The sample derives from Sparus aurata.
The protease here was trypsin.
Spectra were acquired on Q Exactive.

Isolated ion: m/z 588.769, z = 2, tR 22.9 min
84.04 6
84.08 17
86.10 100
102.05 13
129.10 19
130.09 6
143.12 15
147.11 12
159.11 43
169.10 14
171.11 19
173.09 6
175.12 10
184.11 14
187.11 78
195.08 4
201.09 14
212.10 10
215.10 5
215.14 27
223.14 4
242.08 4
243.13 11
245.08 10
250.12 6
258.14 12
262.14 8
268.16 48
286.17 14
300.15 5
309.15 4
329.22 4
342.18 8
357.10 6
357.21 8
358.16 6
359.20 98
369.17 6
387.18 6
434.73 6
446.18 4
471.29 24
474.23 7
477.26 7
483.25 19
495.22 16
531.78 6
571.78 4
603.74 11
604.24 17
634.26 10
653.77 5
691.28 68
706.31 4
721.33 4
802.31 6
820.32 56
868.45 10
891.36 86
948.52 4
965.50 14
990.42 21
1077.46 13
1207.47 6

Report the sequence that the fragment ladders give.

The precursor's neutral mass is 1175.523 Da, given m/z 588.769 and charge 2+.

Reading the y ions from the C-terminus, with water plus a proton (19.018) as the start:
y1 175.12: +156.10 = R
y3 359.20: +184.08 = a gap that fits P + S (order open)
y4 474.23: +115.03 = D
y5 634.26: +160.03 = C(+57.02)
y6 691.28: +57.02 = G
y7 820.32: +129.04 = E
y8 891.36: +71.04 = A
y9 990.42: +99.06 = V
y10 1077.46: +87.04 = S
Final y -> MH+: 99.07 = V

Beginning at a proton (1.007), read the b ions from the N-terminus:
b2 187.11: +186.10 = a gap that fits S + V (order open)
b3 286.17: +99.06 = V
b4 357.21: +71.04 = A

Result: VSVAEGC[Carbamidomethyl]D(184.08 Da)R, incomplete where a mass is shown.

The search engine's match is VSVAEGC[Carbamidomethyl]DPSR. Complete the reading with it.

- PS: calculated 184.085, observed 184.08
The whole peptide comes to 1175.524 Da, against 1175.523 measured.

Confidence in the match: 99%
Assignments: 84.04 imm(E-H2O); 102.05 imm(E); 143.12 int. VA-CO; 159.11 a2; 169.10 b2-H2O; 171.11 int. VA; 173.09 int. AE-CO; 175.12 y1; 187.11 b2; 201.09 int. AE; 258.14 int. SVA; 268.16 b3-H2O; 286.17 b3; 300.15 int. VAE; 329.22 a4; 342.18 y3-NH3; 357.21 b4; 359.20 y3; 387.18 int. SVAE; 446.18 y8++; 474.23 y4; 634.26 y5; 691.28 y6; 802.31 y7-H2O; 820.32 y7; 891.36 y8; 990.42 y9; 1077.46 y10
Likely co-fragmented peptide: NPPPNADPNIK (2+, m/z 588.80): 147.11 y1; 212.10 b2; 309.15 b3; 471.29 y4; 706.31 b7; 868.45 y8; 965.50 y9